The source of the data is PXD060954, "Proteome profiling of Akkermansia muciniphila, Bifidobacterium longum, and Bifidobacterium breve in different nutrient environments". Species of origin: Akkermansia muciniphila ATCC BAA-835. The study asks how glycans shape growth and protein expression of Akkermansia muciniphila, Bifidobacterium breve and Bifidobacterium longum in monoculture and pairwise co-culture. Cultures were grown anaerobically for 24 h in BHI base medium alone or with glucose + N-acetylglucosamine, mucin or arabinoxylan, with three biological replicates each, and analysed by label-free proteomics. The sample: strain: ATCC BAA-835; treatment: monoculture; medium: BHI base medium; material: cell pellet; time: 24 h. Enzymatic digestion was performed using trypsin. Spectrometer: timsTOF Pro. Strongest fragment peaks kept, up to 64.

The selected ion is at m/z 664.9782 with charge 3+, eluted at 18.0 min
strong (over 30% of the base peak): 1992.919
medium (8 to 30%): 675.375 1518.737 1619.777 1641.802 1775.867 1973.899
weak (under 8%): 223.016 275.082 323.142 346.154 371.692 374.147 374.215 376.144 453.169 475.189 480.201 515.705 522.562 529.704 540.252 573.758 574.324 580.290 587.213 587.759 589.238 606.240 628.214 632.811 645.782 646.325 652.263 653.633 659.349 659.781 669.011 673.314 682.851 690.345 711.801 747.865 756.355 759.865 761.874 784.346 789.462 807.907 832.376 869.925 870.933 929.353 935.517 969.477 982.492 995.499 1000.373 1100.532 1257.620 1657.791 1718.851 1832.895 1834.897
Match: C(cam)GGVTMEGHEFLTSLQAR
Est. probability: 0.99
Modified residues: carbamidomethylation on C1 | Calculated monoisotopic mass: 1991.9193 Da | Precursor error: -3.3 ppm | Explained intensity: 64% | Bonds covered: 11 of 17 | Stretches of unproven order: E7-H9, F11-L12, S14-L15, Q16-R18
Ions assigned:
275.08  b3
346.15  a4
374.15  b4
374.22  y3
453.17  internal EGHE
475.19  b5
529.70  b10^2
574.32  y5
606.24  b6
659.78  b12^2
675.38  y6
759.87  y13^2
929.35  b9
935.52  y8
1518.74  y13
1619.78  y14
1718.85  y15
1775.87  y16
1832.90  y17
1992.92  precursor